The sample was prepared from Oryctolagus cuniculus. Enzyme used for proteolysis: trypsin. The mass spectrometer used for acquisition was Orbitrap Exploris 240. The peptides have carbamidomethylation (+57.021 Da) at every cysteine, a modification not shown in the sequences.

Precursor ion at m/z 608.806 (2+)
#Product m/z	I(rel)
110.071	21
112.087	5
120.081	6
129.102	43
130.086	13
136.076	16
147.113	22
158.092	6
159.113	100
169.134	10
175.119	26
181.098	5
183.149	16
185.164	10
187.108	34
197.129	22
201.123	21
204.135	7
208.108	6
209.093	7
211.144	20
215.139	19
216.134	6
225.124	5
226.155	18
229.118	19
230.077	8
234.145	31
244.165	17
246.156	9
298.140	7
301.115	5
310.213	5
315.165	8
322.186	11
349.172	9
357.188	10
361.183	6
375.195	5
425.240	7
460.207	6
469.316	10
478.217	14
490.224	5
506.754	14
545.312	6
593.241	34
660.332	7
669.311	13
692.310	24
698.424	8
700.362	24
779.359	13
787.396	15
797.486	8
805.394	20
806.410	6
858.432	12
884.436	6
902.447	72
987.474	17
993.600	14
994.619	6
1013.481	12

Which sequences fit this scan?
SVQPLVDEDSK 99%

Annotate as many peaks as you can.
y1-H2O (129.102), y1-NH3 (130.086), y1 (147.113), a2 (159.113), int(PL-CO) (183.149), b2 (187.108), int(PL) (211.144), y2-H2O (216.134), y2 (234.145), b3-NH3 (298.140), int(PLV) (310.213), b3 (315.165), y3 (349.172), int(PLVD) (425.240), y4-H2O (460.207), y4 (478.217), y9-H2O 2+ (506.754), y5 (593.241), int(PLVDED) (669.311), y6 (692.310), y7 (805.394), y8-H2O (884.436), y8 (902.447), y9-NH3 (1013.481)
Probable second peptide in the scan: VEEASPLEGER, 2+, precursor 608.29. Ions: y1 (175.119), b2 (229.118), y3 (361.183), y4 (490.224), y6 (700.362), y7 (787.396), y8 (858.432), y9 (987.474)